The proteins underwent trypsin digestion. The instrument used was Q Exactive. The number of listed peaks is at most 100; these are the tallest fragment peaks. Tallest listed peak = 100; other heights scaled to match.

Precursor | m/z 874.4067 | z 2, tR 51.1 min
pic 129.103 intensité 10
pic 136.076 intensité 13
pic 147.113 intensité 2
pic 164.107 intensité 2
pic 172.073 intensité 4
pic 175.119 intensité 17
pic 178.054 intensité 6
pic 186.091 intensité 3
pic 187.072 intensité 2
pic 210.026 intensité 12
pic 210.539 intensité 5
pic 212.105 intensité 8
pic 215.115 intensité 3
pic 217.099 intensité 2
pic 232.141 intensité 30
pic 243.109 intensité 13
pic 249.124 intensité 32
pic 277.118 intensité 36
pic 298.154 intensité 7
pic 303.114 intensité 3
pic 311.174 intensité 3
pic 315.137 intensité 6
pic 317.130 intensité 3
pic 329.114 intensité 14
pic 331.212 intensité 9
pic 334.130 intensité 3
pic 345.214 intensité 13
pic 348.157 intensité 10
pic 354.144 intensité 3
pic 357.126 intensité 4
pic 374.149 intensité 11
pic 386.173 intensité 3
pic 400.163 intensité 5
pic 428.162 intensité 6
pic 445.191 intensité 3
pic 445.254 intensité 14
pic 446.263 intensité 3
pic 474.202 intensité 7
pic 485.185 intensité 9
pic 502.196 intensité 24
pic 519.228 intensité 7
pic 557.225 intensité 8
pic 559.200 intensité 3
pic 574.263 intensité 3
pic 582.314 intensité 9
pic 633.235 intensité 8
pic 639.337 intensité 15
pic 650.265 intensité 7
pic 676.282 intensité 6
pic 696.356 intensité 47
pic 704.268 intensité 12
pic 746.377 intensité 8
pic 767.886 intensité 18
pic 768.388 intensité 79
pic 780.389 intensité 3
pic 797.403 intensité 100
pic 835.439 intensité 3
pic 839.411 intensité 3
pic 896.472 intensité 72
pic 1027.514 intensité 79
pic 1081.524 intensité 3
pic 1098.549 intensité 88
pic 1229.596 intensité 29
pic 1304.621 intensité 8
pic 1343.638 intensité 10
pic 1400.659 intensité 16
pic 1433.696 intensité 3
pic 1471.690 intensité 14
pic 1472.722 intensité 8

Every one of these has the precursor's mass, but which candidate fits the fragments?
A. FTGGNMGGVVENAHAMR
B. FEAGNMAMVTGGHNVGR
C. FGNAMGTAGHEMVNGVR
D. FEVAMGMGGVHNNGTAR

Pick B, FEAGNMAMVTGGHNVGR.

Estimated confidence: almost certain
Ion assignments: GN internal = 172.073 | y_1 = 175.119 | y_2-NH3 = 215.115 | y_2 = 232.141 | AGN internal = 243.109 | a_2 = 249.124 | b_2 = 277.118 | GNM internal = 303.114 | NMA internal = 317.130 | y_3 = 331.212 | MAM internal = 334.130 | b_3 = 348.157 | AGNM internal = 374.149 | y_4 = 445.254 | b_5-NH3 = 502.196 | b_5 = 519.228 | y_5 = 582.314 | b_6-NH3 = 633.235 | y_6 = 639.337 | b_6 = 650.265 | y_7 = 696.356 | b_7-NH3 = 704.268 | y_8-NH3 = 780.389 | y_8 = 797.403 | y_9 = 896.472 | y_10 = 1027.514 | y_11-NH3 = 1081.524 | y_11 = 1098.549 | y_12 = 1229.596 | y_13 = 1343.638 | y_14 = 1400.659 | y_15 = 1471.690